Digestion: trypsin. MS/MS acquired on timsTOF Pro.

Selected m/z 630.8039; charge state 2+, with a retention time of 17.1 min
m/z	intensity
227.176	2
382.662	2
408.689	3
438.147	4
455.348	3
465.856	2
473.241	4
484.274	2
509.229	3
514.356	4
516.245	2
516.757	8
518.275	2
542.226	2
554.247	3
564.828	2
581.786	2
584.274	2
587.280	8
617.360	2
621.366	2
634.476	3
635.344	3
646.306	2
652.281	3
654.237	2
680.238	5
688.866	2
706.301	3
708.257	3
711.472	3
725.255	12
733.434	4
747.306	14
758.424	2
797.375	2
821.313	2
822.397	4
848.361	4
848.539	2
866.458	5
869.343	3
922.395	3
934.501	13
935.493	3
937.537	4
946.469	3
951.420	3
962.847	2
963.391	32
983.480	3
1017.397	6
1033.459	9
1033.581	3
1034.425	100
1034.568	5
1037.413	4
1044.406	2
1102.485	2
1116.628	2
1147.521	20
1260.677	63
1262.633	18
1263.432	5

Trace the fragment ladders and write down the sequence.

A precursor at m/z 630.8039 with charge 2+ means a neutral mass of 1259.593 Da.

y fragments, read from the C-terminus, starting with one water and one proton (19.018):
y? 473.241: +454.223 = an unassigned stretch
y? 587.280: +114.039 = N
y? 747.306: +160.026 = C(+57.02)
y? 848.361: +101.055 = T
y? 963.391: +115.030 = perhaps D
y? 1034.425: +71.034 = A
y? 1147.521: +113.096 = L/I
From the last y ion to the intact peptide (MH+): 113.08 = L/I

b series read N-terminus first; origin at a proton (1.007):
b2 227.176: +226.169 = perhaps L/I + L/I
b? 951.420: +724.244 = an unassigned stretch
The gap from the last b ion to the whole peptide (MH+, less water) is 291.17, which corresponds to a gap consistent with K + Y

From b 951.420, y 473.241 and the neutral mass: 163.05 = Y

Partial sequence: LLA[115.030]TC[Carbamidomethyl]NY[291.17]. Read L as L or I.

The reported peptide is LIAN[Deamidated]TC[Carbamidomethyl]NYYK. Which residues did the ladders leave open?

115.030 = N[Deamidated] (calculated 115.027)
291.17 = YK (calculated 291.158)
The peptide's calculated mass is 1259.586 Da.

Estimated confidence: high, 99%
Fragment annotation: [(227.18, "b2"), (438.15, "internal C[Carbamidomethyl]NY"), (473.24, "y3"), (587.28, "y4"), (747.31, "y5"), (848.36, "y6"), (951.42, "b8"), (963.39, "y7"), (1017.40, "y8-NH3"), (1034.43, "y8"), (1147.52, "y9")]